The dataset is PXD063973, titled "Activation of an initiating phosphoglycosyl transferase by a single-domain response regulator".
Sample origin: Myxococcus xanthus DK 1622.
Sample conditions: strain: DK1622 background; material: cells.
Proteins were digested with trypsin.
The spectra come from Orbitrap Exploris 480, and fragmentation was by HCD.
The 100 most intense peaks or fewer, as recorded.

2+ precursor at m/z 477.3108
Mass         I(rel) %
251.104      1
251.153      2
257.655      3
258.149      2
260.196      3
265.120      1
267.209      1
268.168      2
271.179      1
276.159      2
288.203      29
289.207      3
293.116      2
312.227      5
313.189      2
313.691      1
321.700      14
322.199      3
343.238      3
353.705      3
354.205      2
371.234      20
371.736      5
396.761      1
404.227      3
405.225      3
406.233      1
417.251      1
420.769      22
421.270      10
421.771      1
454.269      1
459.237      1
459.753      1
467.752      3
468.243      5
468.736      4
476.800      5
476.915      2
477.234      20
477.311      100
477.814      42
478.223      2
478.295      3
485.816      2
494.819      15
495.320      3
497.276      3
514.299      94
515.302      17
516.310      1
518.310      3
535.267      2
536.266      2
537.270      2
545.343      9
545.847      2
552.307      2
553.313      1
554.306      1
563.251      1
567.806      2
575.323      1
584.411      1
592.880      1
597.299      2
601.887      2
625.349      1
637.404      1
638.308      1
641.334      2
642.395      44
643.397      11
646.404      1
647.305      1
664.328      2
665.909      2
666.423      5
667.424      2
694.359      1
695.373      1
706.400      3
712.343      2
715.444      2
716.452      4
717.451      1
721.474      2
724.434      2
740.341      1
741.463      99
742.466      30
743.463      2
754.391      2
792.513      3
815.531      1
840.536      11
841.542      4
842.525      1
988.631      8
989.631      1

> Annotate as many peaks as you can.
m/z 257.655: y4++
m/z 271.179: y2-NH3
m/z 288.203: y2
m/z 289.207: y2 isotope
m/z 312.227: b3
m/z 313.189: y5-NH3++
m/z 313.691: y5-NH3++ isotope
m/z 321.700: y5++
m/z 322.199: y5++ isotope
m/z 371.234: y6++
m/z 371.736: y6++ isotope
m/z 417.251: y3
m/z 420.769: y7++
m/z 421.270: y7++ isotope
m/z 421.771: y7++ 2nd isotope
m/z 454.269: internal VKPE
m/z 477.311: precursor++
m/z 477.814: precursor++ isotope
m/z 497.276: y4-NH3
m/z 514.299: y4
m/z 515.302: y4 isotope
m/z 516.310: y4 2nd isotope
m/z 642.395: y5
m/z 643.397: y5 isotope
m/z 666.423: b6
m/z 667.424: b6 isotope
m/z 724.434: y6-NH3
m/z 741.463: y6
m/z 742.466: y6 isotope
m/z 743.463: y6 2nd isotope
m/z 840.536: y7
m/z 841.542: y7 isotope

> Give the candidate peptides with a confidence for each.
IVVKPELR [very high]

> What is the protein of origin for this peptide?
Acetyltransferase, GNAT family (MXAN_6704, Q1CXQ2), residues 105 to 112.

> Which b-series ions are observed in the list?
b3 and b6.

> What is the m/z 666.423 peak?
m/z 666.423, ion b6, the first 6 residues (IVVKPE), charge 1+.

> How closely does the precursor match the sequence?
Error in ppm: +0.1 (calculated m/z 477.3108).